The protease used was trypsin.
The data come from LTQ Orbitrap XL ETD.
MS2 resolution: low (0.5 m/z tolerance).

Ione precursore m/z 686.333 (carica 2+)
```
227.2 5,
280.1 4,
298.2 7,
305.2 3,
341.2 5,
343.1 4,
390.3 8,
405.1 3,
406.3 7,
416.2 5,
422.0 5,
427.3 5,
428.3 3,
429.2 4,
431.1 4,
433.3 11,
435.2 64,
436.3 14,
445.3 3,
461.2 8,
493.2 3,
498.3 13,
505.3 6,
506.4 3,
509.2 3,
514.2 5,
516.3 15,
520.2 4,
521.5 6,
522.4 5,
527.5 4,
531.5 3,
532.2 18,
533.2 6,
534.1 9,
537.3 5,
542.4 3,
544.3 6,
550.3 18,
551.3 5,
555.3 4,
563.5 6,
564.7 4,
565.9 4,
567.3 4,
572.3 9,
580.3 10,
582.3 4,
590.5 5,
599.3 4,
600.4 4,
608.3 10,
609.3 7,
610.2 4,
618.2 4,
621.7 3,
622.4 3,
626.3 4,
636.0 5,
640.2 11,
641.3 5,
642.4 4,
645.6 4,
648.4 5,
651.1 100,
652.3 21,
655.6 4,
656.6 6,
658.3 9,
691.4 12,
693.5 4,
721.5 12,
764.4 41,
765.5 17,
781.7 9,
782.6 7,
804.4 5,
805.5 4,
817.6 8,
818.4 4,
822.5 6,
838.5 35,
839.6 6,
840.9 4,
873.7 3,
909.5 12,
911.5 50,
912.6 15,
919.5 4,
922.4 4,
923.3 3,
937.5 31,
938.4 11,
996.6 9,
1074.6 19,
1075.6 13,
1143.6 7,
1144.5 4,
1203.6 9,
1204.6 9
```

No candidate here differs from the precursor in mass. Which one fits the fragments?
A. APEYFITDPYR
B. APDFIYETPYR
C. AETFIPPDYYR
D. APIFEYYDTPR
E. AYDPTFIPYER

Option: A; peptide: APEYFITDPYR. Tally of matched b and y ions: 14 for A, 6 for B, 2 for C, 4 for D and 2 for E.

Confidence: firm
Annotation: b3-H2O = 280.1 | b3 = 298.2 | a4 = 433.3 | y3 = 435.2 | y3 isotope = 436.3 | b4 = 461.2 | y4-H2O = 532.2 | y4 = 550.3 | y4 isotope = 551.3 | a5 = 580.3 | b5 = 608.3 | y5 or y10²⁺ = 651.1 | b6 = 721.5 | y6 = 764.4 | y6 isotope = 765.5 | b7-H2O = 804.4 | b7 = 822.5 | a8 = 909.5 | y7 = 911.5 | y7 isotope = 912.6 | b8-H2O = 919.5 | b8 = 937.5 | b8 isotope = 938.4 | y8 = 1074.6 | y8 isotope = 1075.6 | y9 = 1203.6 | y9 isotope = 1204.6